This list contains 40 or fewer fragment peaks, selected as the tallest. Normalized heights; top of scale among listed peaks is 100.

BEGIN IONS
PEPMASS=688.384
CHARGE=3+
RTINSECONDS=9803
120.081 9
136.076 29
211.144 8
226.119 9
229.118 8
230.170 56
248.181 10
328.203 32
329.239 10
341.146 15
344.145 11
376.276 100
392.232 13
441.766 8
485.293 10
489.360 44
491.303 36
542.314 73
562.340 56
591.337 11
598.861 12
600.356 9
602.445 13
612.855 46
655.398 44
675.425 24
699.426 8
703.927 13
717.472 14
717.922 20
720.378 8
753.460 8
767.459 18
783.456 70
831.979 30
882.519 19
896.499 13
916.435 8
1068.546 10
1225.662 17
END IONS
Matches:
1. (+229.16)-SPAGLQVLN(+0.98)DYLADK(+229.16) (almost certain)
Mods: a TMT 6/10/11-plex tag on the N-terminus, deamidation on N9 and a TMT 6/10/11-plex tag on K15
Chemical formula: C87[13C]8H153N19[15N]2O29
Matched intensity: 60%
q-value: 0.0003
Residues the ladder does not order: S1-A3, N9-D10
Peak labels:
136.076  imm. Y
226.119  int(PAG)
229.118  int(LN(+0.98))
230.170  whole tag
344.145  int(LN(+0.98)D)
376.276  y1
485.293  b3
491.303  y2
542.314  b4
562.340  y3
655.398  b5
675.425  y4
783.456  b6
882.519  b7
1068.546  y7
1225.662  b10

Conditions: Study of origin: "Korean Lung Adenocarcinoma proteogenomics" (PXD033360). This sample is of Homo sapiens origin. Sample details: material: lung tissue; clinical group: never-smoker lung adenocarcinoma without EGFR or ALK alteration; extract: tryptic peptides, high-pH reversed-phase fraction, global proteome; fraction: 12. Enzyme used for proteolysis: trypsin. The peptide ions were fragmented by HCD; the mass spectrometer was Q Exactive.